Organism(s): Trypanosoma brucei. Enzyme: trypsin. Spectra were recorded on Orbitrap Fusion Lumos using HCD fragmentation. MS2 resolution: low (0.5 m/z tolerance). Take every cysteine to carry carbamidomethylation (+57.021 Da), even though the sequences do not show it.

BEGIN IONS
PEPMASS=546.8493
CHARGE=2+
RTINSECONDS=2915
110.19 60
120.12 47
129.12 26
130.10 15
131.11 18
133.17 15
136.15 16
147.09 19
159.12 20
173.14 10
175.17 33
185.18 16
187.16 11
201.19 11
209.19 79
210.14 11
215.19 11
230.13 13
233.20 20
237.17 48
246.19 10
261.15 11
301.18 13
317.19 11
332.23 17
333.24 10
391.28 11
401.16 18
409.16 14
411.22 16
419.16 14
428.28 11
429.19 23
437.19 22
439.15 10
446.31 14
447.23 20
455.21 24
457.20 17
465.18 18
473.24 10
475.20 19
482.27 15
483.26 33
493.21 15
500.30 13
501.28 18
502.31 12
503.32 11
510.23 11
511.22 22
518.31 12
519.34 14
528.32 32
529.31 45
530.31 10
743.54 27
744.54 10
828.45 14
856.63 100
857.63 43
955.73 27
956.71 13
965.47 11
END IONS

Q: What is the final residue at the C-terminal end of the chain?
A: R, that is, arginine.

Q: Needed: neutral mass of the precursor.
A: 1091.684 Da, found by subtracting 1.00728 from the m/z and multiplying the difference by 2.

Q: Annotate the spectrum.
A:
175.17  y1 +R
743.54  y7
856.63  y8 +L
955.73  y9 +V
237.17  b2 +HV
332.23  b3-H2O
209.19  a2
744.54  y7 13C
857.63  y8 13C
956.71  y9 13C

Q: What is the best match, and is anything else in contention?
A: HVLGATLLLR, 0.98

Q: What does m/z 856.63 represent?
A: mz=856.63; ion=y8; description=the last 8 residues (LGATLLLR), charge 1+

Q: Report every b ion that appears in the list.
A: b2.

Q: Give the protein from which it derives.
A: Uncharacterized protein (Tb03.25B21.30, Q57XK5), residues 289 to 298.